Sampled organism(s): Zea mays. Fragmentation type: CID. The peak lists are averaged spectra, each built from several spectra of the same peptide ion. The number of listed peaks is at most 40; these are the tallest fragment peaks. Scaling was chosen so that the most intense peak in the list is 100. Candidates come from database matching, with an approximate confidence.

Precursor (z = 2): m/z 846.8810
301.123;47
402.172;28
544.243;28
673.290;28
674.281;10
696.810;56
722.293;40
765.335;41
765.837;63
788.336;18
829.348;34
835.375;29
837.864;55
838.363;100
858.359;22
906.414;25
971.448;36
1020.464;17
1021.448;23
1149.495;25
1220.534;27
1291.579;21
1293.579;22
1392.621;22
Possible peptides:
  YHTAAENALSHC(cam)YR, very high, 99%
Theoretical neutral mass: 1691.7474 Da
Residues the ladder does not order: S10-R14
Interpreted peaks: y5 at 722.293, y6 at 835.375, y7 at 906.414, y8 at 1020.464, y9 at 1149.495, y10 at 1220.534, y11 at 1291.579, y12 at 1392.621, y12++ at 696.810, y13++ at 765.335, b2 at 301.123, b3 at 402.172, b5 at 544.243, b6 at 673.290, b8 at 858.359, b9 at 971.448, p-H2O++ at 837.864, p-NH3++ at 838.363, y13++ isotope at 765.837